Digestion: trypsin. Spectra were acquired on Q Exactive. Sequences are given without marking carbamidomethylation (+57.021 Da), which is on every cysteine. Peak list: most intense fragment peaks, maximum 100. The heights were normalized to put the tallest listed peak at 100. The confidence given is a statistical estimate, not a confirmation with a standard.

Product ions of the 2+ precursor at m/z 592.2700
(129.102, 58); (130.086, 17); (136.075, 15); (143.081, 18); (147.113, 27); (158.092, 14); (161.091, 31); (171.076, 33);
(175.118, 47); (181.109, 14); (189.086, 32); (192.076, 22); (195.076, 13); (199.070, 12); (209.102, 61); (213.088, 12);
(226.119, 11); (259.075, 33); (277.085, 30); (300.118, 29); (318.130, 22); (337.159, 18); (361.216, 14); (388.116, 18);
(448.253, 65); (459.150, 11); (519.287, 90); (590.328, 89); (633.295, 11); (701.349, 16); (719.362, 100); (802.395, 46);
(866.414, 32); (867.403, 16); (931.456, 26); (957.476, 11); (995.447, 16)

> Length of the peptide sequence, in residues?
Its length is 11 residues.

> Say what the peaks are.
  143.08 internal AA
  158.09 y1-NH3
  161.09 a2
  171.08 b2-H2O
  175.12 y1
  189.09 b2
  259.08 internal EM(+15.99)-H2O
  277.09 internal EM(+15.99)
  300.12 b3-H2O
  318.13 b3
  361.22 y3
  448.25 y4
  519.29 y5
  590.33 y6
  701.35 y7-H2O
  719.36 y7
  866.41 y8
  995.45 y9

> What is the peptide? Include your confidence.
TSEM(+15.99)EAASSVR - 0.99